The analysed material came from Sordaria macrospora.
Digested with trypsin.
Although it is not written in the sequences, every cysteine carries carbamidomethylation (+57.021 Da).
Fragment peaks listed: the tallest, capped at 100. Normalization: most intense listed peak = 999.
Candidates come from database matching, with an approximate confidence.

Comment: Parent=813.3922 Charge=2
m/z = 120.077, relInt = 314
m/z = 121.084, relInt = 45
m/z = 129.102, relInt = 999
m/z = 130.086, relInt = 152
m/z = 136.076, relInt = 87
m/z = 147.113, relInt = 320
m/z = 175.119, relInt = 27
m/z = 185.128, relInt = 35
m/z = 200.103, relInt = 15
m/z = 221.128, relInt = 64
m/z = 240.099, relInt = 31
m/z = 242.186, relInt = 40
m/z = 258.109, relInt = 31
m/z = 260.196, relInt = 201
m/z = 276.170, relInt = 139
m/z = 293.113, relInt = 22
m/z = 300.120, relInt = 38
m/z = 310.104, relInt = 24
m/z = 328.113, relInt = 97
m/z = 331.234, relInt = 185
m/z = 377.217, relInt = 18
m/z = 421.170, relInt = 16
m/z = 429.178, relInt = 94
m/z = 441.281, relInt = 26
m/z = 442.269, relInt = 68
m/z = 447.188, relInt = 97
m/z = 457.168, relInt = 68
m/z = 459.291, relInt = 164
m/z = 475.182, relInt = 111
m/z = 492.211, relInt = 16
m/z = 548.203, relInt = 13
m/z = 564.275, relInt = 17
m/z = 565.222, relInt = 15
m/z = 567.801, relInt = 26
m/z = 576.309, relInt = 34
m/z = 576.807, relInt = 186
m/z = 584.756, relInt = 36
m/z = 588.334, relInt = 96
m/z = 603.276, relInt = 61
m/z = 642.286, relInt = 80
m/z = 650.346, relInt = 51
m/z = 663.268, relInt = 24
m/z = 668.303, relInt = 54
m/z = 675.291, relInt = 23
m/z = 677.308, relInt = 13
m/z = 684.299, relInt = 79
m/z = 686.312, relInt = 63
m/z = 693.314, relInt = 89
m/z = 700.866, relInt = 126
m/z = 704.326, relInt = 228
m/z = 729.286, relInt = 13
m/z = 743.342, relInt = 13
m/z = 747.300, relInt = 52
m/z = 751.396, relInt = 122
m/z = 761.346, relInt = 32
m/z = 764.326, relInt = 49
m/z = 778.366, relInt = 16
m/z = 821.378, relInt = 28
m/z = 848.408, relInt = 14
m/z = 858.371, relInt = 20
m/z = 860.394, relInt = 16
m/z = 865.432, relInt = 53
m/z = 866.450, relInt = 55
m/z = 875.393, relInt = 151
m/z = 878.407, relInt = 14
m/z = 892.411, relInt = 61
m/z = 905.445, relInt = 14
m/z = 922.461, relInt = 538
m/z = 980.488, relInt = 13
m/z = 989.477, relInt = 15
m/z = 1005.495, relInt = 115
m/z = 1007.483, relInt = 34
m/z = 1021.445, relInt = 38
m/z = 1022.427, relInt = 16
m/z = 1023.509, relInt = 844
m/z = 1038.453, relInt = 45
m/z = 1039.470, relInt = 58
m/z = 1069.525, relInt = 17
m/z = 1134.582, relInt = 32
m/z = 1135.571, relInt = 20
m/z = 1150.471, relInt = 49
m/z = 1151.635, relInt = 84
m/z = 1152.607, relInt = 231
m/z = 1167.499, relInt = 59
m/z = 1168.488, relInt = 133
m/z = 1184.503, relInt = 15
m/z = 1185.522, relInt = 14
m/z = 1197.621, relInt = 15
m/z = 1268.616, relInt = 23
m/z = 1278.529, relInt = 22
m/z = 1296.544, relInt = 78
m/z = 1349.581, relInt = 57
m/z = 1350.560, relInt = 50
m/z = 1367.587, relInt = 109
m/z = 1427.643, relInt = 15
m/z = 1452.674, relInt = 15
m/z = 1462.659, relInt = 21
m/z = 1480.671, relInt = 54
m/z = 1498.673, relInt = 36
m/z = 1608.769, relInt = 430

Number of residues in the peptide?
14 amino acid residues.

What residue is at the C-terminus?
The residue is lysine (K).

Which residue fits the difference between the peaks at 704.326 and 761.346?
A residue mass of 57.021, that of glycine (G), matches the observed gap of 57.020.

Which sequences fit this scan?
(-17.03)-QDTFKTGNYEQALK [0.99]

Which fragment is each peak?
y1-H2O = 129.10 | y1-NH3 = 130.09 | Imm-Y = 136.08 | y1 = 147.11 | AL internal = 185.13 | QA internal = 200.10 | EQ-H2O internal = 240.10 | y2-H2O = 242.19 | EQ internal = 258.11 | y2 = 260.20 | FK internal = 276.17 | YE internal = 293.11 | a3 = 300.12 | b3-H2O = 310.10 | b3 = 328.11 | y3 = 331.23 | TFK internal = 377.22 | YEQ internal = 421.17 | y4-H2O = 441.28 | y4-NH3 = 442.27 | a4 = 447.19 | b4-H2O = 457.17 | y4 = 459.29 | b4 = 475.18 | YEQA internal = 492.21 | y10^2+ = 576.31 | y5 = 588.33 | b5 = 603.28 | b12-NH3^2+ = 675.29 | b6-H2O = 686.31 | b6 = 704.33 | b7-H2O = 743.34 | y6 = 751.40 | b7 = 761.35 | y7-NH3 = 848.41 | y7 = 865.43 | b8 = 875.39 | y8 = 922.46 | y9-H2O = 1005.50 | y9 = 1023.51 | b9 = 1038.45 | y10-NH3 = 1134.58 | b10-NH3 = 1150.47 | b10 = 1167.50 | b11-NH3 = 1278.53 | b13-NH3 = 1462.66